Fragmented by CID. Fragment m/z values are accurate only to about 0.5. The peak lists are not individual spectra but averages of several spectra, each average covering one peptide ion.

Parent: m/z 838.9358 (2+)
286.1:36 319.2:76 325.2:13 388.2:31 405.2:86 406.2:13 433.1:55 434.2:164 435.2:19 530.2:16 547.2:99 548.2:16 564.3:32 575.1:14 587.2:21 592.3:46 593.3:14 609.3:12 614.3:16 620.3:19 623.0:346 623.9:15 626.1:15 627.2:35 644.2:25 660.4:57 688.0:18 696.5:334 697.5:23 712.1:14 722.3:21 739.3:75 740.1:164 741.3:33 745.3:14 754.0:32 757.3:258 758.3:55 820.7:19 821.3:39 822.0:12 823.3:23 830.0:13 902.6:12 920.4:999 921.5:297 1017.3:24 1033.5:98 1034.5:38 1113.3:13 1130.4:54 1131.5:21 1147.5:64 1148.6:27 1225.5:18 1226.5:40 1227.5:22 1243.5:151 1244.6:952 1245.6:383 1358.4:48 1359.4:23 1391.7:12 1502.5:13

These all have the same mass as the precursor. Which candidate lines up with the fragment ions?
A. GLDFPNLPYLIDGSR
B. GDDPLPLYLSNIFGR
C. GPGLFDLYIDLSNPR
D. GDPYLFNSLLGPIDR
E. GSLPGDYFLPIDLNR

A.

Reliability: secure
Labelled peaks: [(286.1, "b3"), (319.2, "y3"), (405.2, "a4"), (433.1, "b4"), (434.2, "y4"), (435.2, "y4 isotope"), (547.2, "y5"), (548.2, "y5 isotope"), (623.0, "y11++"), (627.2, "b6-NH3"), (644.2, "b6"), (660.4, "y6"), (696.5, "y12++"), (739.3, "b7-H2O"), (754.0, "y13++"), (757.3, "b7"), (758.3, "b7 isotope"), (823.3, "y7"), (920.4, "y8"), (921.5, "y8 isotope"), (1017.3, "b9"), (1033.5, "y9"), (1034.5, "y9 isotope"), (1147.5, "y10"), (1148.6, "y10 isotope"), (1243.5, "b11"), (1244.6, "y11"), (1245.6, "y11 isotope")]